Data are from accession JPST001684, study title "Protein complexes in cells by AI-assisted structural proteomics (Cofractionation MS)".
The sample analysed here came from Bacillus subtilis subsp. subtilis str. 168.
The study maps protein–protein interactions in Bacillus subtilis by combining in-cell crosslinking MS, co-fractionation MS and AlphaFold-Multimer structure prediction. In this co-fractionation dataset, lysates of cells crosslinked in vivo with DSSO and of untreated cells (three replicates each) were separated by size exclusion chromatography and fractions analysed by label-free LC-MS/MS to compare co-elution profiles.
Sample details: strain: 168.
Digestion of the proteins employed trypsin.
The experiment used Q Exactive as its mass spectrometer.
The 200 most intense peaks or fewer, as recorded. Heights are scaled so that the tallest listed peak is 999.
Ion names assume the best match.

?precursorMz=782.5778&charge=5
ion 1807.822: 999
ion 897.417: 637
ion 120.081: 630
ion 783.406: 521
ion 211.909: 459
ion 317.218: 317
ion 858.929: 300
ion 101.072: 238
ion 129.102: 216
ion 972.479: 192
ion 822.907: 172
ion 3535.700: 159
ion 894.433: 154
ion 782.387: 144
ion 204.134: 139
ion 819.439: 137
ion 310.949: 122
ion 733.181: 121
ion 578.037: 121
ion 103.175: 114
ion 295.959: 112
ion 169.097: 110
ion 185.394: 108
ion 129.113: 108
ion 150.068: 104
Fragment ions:
204.13  y2
317.22  y3
1807.82  y17
897.42  b9
822.91  b15²⁺
972.48  b18²⁺
129.10  y1-H2O
101.07  a2
169.10  int PA
120.08  Imm-F
Sequence: GAQTASHMIKPDLFFALDASPANDMSGDKNEFGQLGK (confidence 60%); anything else (confidence 40%)